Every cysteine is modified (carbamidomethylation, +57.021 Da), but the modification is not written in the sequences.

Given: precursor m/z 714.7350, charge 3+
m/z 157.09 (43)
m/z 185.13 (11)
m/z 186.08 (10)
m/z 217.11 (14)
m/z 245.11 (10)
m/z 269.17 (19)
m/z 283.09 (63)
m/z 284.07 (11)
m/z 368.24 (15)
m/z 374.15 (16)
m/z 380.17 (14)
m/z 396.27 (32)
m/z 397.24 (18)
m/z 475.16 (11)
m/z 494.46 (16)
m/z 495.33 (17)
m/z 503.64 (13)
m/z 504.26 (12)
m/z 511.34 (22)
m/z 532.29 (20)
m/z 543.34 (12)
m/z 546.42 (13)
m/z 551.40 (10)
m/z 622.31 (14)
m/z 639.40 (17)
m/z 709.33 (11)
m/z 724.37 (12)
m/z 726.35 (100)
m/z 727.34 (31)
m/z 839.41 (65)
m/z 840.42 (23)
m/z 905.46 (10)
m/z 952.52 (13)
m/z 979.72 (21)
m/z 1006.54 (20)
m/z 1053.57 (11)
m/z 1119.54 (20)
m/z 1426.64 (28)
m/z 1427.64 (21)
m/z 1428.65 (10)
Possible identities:
1. ALPGQLK(+8.01)PFETLLSQNQGGK(+8.01)	0.99
Chemical formula: C83[13C]12H156N22[15N]4O29
Calculated mass: 2141.1816 Da
Mass error: +0.8 ppm
Explained intensity: 56%
Cleavages seen: 10 of 19
Source protein: Glutathione S-transferase P (GSTP1, P09211)
Taxon: Homo sapiens
Fragment assignments: 269.17 y3 | 397.24 y4 | 511.34 y5 | 639.40 y6 | 726.35 y7 | 839.41 y8 | 952.52 y9 | 1053.57 y10 | 1426.64 y13 | 979.72 y18 2+ | 185.13 b2 | 380.17 y4-NH3 | 622.31 y6-NH3 | 157.09 a2 | 727.34 y7 iso1 | 840.42 y8 iso1 | 1427.64 y13 iso1

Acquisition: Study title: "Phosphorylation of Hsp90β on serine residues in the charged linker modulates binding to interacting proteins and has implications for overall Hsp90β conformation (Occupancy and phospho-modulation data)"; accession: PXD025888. Source organism: Homo sapiens. Acquisition was done on Orbitrap Fusion. The fragment scans are low resolution (about ±0.5 m/z).